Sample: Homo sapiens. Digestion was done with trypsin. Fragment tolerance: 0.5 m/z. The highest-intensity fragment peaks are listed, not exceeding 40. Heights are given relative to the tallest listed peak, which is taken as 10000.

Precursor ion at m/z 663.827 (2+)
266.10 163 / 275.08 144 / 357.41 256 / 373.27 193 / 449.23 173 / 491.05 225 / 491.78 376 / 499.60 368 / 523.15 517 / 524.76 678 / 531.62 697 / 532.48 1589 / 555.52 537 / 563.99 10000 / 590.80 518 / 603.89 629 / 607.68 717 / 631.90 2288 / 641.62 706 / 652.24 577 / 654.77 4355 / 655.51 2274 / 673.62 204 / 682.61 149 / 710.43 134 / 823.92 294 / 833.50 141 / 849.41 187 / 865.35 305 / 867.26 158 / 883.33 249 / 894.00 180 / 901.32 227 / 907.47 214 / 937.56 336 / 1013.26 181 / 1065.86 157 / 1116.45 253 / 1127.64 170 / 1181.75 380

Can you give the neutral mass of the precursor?
The calculation (m/z − 1.00728) × 2 returns 1325.639 Da.

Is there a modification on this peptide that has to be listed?
Yes. What should be reported: oxidation on M5.

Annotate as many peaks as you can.
y7 at 901.32; y9^2 at 563.99; b8 at 937.56; b10^2 at 590.80; y7-18 at 883.33; precursor-18^2 at 654.77

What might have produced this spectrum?
LSPQM(ox)QVHQDK
Estimated probability: 99%

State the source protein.
Nucleosome-remodeling factor subunit BPTF (BPTF, Q12830), residues 2369 to 2379.

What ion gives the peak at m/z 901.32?
The peak at m/z 901.32 comes from y7, that is, the last 7 residues (MQVHQDK), charge 1+.